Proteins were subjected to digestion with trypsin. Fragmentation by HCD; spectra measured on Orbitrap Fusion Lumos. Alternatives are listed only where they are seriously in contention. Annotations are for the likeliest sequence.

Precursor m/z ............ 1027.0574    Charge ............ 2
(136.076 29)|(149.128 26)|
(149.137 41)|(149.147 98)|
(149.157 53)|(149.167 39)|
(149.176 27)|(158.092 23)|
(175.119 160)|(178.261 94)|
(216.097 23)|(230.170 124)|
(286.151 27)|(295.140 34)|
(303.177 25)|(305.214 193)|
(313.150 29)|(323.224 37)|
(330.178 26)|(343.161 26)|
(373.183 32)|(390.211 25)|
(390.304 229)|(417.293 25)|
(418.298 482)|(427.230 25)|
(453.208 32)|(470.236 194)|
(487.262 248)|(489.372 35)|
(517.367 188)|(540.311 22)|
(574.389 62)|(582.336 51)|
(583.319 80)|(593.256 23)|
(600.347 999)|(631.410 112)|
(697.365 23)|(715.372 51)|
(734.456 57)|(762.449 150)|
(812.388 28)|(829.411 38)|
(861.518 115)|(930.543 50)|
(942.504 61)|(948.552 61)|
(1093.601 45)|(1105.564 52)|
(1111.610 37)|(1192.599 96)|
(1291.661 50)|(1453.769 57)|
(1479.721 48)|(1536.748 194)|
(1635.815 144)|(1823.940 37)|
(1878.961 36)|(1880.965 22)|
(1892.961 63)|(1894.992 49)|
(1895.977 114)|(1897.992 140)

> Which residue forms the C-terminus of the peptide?
Arginine, written R.

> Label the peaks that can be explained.
175.12: y1 | 303.18: y2 | 390.21: y3 | 487.26: y4 | 600.35: y5 | 715.37: y6 | 829.41: y7 | 942.50: y8 | 1105.56: y9 | 1192.60: y10 | 1291.66: y11 | 1479.72: y13 | 1536.75: y14 | 1635.82: y15 | 418.30: b1 | 517.37: b2 | 574.39: b3 | 631.41: b4 | 762.45: b5 | 861.52: b6 | 948.55: b7 | 1111.61: b8 | 1453.77: b11 | 158.09: y1-NH3 | 286.15: y2-NH3 | 373.18: y3-NH3 | 470.24: y4-NH3 | 582.34: y5-H2O | 583.32: y5-NH3 | 697.37: y6-H2O | 812.39: y7-NH3 | 930.54: b7-H2O | 1093.60: b8-H2O | 390.30: a1 | 489.37: a2 | 734.46: a5 | 216.10: internal-SQ | 295.14: internal-PSQ-H2O | 313.15: internal-PSQ | 343.16: internal-LND | 136.08: imm. Y | 305.21: tag ion

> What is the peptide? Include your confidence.
- [+304.2071]-LVGGMVSYLNDLPSQR: 99%

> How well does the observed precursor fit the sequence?
Calculated m/z: 1027.0572; error: +0.2 ppm.

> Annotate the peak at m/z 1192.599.
The identity of the m/z 1192.599 peak is y10: the last 10 residues (SYLNDLPSQR), charge 1+.

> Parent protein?
Peroxisomal acyl-coenzyme A oxidase 1 (Acox1, Q9R0H0), residues 447 to 462 (not unique: other genes encoding it, 2).